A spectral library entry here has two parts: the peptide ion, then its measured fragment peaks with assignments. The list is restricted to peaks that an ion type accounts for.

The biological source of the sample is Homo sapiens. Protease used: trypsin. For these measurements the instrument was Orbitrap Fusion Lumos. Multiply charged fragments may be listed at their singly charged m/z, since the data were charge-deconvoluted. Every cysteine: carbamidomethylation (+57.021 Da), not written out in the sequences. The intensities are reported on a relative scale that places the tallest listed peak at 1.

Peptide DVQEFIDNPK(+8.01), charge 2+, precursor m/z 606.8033
(120.0807,0.156) (immonium F); (137.1166,0.096) (y1-H2O); (155.1272,0.072) (y1)
(187.1077,0.803) (a2); (201.1225,0.048) (int ID-CO); (215.1025,0.253) (b2)
(229.1187,0.055) (int ID); (252.1799,0.227) (y2); (258.1084,0.133) (int QE)
(343.1618,0.184) (b3); (472.2046,0.167) (b4); (481.2498,0.487) (y4)
(499.7568,0.070) (y8 2+); (594.3340,0.494) (y5); (619.2706,0.090) (b5)
(741.4029,0.830) (y6); (852.4378,0.083) (y7-H2O); (870.4458,1.000) (y7)
(980.4929,0.846) (y8-H2O); (981.4755,0.375) (y8-NH3); (998.5051,0.616) (y8)
Probability correct: 0.99

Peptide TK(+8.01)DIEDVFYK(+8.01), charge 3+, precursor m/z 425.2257
(120.0810,0.891) (immonium F); (136.0759,0.585) (immonium Y); (137.1167,0.520) (y1-H2O)
(155.1272,0.508) (y1); (318.1907,1.000) (y2); (353.1919,0.226) (b3)
(465.2620,0.941) (y3); (564.3300,0.301) (y4); (679.3555,0.442) (y5)
(710.3440,0.378) (b6)
Probability correct: 0.99

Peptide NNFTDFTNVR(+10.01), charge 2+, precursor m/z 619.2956
(120.0808,0.234) (immonium F); (185.1273,0.112) (y1); (212.0667,0.100) (b2-NH3)
(229.0933,0.313) (b2); (284.1960,0.176) (y2); (359.1350,0.072) (b3-NH3)
(376.1616,0.125) (b3); (499.2874,0.100) (y4); (646.3555,0.321) (y5)
(761.3829,0.457) (y6); (862.4306,1.000) (y7); (1009.5026,0.884) (y8)
Probability correct: 0.99

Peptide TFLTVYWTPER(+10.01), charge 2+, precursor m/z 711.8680
(120.0812,0.090) (immonium F); (136.0760,0.060) (immonium Y); (185.1278,0.116) (y1)
(197.1288,0.024) (int LT-H2O); (215.1394,0.079) (int LT); (221.1290,0.395) (a2)
(249.1242,0.390) (b2); (314.1708,0.181) (y2); (362.2089,0.068) (b3)
(411.2234,0.167) (y3); (445.2465,0.144) (b4-H2O); (463.2573,0.060) (b4)
(512.2722,0.173) (y4); (544.3146,0.095) (b5-H2O); (698.3515,0.380) (y5)
(861.4160,1.000) (y6); (960.4842,0.490) (y7); (1061.5326,0.717) (y8)
(1174.6162,0.561) (y9)
Probability correct: 0.99